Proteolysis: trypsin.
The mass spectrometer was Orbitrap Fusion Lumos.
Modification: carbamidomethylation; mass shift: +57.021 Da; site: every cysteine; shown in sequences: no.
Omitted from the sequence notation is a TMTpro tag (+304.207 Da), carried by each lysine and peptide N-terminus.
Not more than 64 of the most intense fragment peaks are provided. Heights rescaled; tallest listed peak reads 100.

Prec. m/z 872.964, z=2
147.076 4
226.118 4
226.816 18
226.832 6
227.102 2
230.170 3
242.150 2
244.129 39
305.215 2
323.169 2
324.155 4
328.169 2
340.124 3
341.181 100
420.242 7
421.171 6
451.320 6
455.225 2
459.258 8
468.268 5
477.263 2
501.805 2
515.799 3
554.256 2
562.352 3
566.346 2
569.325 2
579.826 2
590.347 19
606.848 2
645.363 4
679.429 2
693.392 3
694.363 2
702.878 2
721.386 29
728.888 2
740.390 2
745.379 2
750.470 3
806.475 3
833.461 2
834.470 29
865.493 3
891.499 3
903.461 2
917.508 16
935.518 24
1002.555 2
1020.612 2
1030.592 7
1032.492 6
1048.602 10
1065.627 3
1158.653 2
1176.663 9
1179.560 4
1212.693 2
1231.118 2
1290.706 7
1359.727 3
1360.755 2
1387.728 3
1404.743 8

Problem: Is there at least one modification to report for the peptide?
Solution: None.

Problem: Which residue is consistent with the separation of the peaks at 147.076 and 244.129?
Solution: The gap comes to 97.053. The residue that fits is proline (P), residue mass 97.053.

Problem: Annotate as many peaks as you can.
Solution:
147.076	y1 +Q
244.129	y2 +P
341.181	y3 +P
455.225	y4 +N
420.242	b1 +D
477.263	b2 +G
590.347	b3 +L
721.386	b4 +M
834.470	b5 +L
935.518	b6 +T
1048.602	b7 +L
1176.663	b8 +Q
1290.706	b9 +N
1404.743	b10 +N
226.118	y2-H2O
227.102	y2-NH3
323.169	y3-H2O
324.155	y3-NH3
917.508	b6-H2O
1030.592	b7-H2O
1158.653	b8-H2O
1387.728	b10-NH3
562.352	a3
693.392	a4
806.475	a5
1020.612	a7
242.150	internal LQ
305.215	intact tag

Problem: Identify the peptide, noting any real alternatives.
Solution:
- DGLMLTLQNNPPQ (confidence 0.99)